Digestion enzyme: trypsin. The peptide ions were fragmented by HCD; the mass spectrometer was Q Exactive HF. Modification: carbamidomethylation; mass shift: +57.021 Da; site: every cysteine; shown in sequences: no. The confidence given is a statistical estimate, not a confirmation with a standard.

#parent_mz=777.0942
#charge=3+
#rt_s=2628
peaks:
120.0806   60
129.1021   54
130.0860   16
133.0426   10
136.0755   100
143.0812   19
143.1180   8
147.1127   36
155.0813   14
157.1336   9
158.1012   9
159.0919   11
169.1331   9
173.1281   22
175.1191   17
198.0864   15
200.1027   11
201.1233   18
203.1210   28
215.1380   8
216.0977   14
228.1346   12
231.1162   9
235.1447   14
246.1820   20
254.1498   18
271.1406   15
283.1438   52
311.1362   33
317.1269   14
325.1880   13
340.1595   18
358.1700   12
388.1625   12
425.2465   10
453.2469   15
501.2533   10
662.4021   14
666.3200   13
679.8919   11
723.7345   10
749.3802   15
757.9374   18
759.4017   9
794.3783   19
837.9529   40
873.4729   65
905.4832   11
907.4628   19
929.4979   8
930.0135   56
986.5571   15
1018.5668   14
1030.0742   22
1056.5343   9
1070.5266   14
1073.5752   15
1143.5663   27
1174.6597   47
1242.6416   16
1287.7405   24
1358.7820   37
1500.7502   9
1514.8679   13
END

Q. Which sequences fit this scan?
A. AAQSLLACGVALGVLRPNYEVK
Conf.: 99%
Next best: n/a

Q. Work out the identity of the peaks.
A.
y1-H2O 129.1021
y1-NH3 130.0860
C(cam) immonium 133.0426
Y immonium 136.0755
b2 143.0812
y1 147.1127
internal-SL-CO 173.1281
internal-QS-H2O 198.0864
internal-AQ 200.1027
internal-SL 201.1233
internal-QS 216.0977
internal-GVA 228.1346
y2 246.1820
b3 271.1406
internal-CGV 317.1269
b4-H2O 340.1595
b4 358.1700
internal-ACGV 388.1625
y7(2+) 453.2469
y12(2+) 679.8919
y6 749.3802
y14(2+) 757.9374
y15(2+) 837.9529
y16(2+) 873.4729
y7 905.4832
y17(2+) 930.0135
y18(2+) 986.5571
y8 1018.5668
y19(2+) 1030.0742
y10 1174.6597
y11 1287.7405
y12 1358.7820
y14 1514.8679

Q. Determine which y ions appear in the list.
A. y1, y2, y6, y7, y8, y10, y11, y12, y14, y15, y16, y17, y18 and y19.

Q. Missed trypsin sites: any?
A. No missed cleavages.